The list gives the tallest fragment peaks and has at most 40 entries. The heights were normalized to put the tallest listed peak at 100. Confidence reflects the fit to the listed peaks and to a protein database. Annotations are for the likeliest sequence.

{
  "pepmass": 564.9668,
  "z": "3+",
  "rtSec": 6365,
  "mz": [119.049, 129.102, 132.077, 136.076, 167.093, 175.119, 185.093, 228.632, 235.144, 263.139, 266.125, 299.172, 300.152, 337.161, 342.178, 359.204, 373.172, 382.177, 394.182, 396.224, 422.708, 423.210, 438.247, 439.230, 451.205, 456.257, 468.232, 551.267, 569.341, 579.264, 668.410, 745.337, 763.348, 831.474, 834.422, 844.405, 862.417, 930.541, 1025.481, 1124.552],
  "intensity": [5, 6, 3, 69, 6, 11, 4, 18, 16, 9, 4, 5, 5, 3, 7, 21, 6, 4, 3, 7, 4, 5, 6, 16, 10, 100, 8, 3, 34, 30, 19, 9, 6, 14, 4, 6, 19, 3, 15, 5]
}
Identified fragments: y1 175.119, y3 359.204, y4 456.257, y4^2 228.632, y5 569.341, y6 668.410, y7 831.474, y8 930.541, b4 451.205, b5 579.264, b7 763.348, b7^2 382.177, b8 862.417, b9 1025.481, b10 1124.552, y3-NH3 342.178, y4-H2O 438.247, y4-NH3 439.230, b7-H2O 745.337, b7-H2O^2 373.172, b8-H2O 844.405, b8-H2O^2 422.708, a4 423.210, a5 551.267, a8 834.422, internal PS 185.093, internal VY-CO 235.144, internal VY 263.139, internal HQ 266.125, internal QAH 337.161, imm(Y) 136.076
Peptide candidates:
1. (+57.02)-GQAHQPSVYVLPPSR | low
2. GQAH(+57.02)QPSVYVLPPSR | very low
The fragments leave the site open.
Precursor neutral mass: 1691.879 Da

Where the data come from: Sample: Canis lupus familiaris. Recorded for this sample: material: serum; extract: SCX elution 100 mM NH4HCO3. Digestion enzyme: trypsin. The peptides were measured on Q Exactive.